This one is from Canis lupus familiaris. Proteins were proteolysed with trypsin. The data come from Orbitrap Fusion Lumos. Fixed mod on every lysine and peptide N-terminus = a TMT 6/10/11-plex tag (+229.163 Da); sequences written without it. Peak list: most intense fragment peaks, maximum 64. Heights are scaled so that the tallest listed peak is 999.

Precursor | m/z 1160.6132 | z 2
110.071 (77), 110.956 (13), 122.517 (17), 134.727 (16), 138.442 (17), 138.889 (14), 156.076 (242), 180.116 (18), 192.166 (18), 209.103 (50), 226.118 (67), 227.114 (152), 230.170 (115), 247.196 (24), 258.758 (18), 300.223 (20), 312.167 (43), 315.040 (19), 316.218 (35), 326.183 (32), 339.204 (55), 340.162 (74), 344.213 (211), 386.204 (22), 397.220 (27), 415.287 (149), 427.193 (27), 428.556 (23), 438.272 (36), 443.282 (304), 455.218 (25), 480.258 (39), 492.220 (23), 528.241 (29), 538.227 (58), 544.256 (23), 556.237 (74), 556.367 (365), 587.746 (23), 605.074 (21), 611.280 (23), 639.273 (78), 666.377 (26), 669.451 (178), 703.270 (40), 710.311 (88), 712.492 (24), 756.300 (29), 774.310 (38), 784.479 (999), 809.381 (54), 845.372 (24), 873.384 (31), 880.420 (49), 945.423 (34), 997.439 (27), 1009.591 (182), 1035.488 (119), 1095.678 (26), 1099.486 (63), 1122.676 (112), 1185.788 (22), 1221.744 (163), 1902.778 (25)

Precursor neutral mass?
Using (m/z − 1.00728) × 2, the mass is 2319.212 Da.

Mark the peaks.
110.071 imm H | 156.076 y1 | 209.103 y2-H2O | 226.118 internal PQ | 227.114 y2 | 230.170 cleaved tag | 316.218 a1 | 326.183 y3 | 339.204 internal PQL | 340.162 internal PGGGA | 344.213 b1 | 397.220 y4 | 415.287 a2 | 427.193 internal PGGGAS | 438.272 internal PQLV | 443.282 b2 | 480.258 y5-CH4SO | 544.256 y5 | 556.367 b3 | 669.451 b4 | 784.479 b5 | 1009.591 b7 | 1035.488 y12-CH4SO | 1099.486 y12 | 1122.676 b8 | 1221.744 b9

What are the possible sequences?
1. NVLLDPQLVPGGGASEM(+15.99)AVAH (confidence 0.95)

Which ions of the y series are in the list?
y1, y2, y3, y4, y5 and y12.

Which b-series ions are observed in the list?
b1, b2, b3, b4, b5, b7, b8 and b9.